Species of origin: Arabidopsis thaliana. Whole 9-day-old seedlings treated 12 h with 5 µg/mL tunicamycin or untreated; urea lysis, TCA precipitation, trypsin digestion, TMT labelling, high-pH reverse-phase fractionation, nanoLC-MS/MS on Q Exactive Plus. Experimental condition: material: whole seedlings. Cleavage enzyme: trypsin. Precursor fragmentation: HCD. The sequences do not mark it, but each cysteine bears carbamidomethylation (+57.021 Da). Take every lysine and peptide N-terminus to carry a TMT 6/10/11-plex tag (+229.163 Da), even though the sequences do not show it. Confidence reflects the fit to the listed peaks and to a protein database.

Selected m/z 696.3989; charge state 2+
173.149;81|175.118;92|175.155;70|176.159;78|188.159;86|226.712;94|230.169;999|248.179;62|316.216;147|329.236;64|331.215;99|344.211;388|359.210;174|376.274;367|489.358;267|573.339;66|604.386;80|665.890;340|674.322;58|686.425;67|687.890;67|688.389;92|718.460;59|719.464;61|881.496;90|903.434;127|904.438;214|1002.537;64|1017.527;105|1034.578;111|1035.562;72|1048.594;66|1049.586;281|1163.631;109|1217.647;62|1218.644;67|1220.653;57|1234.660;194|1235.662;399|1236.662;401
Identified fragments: 376.27 [y1]; 489.36 [y2]; 604.39 [y3]; 1048.59 [y7]; 344.21 [b1]; 903.43 [b6]; 316.22 [a1]; 687.89 [p-NH3²⁺]; 230.17 [whole tag]; 688.39 [p-NH3²⁺ iso1]
Peptide call: NPAFEDIK
Probability: 0.99
Formula: C58[13C]8H104N12[15N]2O18 | Monoisotopic mass: 1390.7862 Da | Error: -2.1 ppm | Stretches of unproven order: P2-E5